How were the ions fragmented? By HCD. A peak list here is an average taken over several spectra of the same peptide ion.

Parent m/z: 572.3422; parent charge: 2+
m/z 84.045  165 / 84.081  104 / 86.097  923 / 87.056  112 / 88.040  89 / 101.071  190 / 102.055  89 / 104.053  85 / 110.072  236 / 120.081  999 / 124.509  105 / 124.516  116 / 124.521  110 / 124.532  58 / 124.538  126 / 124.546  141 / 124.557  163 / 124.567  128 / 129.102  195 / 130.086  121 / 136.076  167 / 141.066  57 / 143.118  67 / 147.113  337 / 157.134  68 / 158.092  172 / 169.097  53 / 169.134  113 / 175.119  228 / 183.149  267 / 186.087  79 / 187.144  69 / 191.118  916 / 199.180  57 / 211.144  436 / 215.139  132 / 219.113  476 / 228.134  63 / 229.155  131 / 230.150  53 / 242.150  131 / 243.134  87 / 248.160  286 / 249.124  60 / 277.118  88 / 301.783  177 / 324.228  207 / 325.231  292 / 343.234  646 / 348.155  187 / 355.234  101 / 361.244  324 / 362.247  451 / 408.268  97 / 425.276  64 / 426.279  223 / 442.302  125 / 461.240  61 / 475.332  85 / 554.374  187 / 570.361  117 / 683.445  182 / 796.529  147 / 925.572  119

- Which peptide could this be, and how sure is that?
  AFELIQVPVK
Posterior probability: 99%

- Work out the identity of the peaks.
  y1 147.113, y3 343.234, y4 442.302, y5 570.361, y6 683.445, y7 796.529, y8 925.572, b2 219.113, b3 348.155, b4 461.240, y1-18 129.102, y1-17 130.086, y2-17 229.155, y4-17 425.276, a2 191.118, internal EL-28 215.139, internal QV 228.134, internal IQ 242.150, internal EL 243.134, internal FE-28 249.124, internal FE 277.118, internal LIQ 355.234, imm E-18 84.045, imm K-17 84.081, imm L/I 86.097, imm Q 101.071, imm E 102.055, imm F 120.081

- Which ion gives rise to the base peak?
  m/z 120.081, ion imm F, the immonium ion of phenylalanine.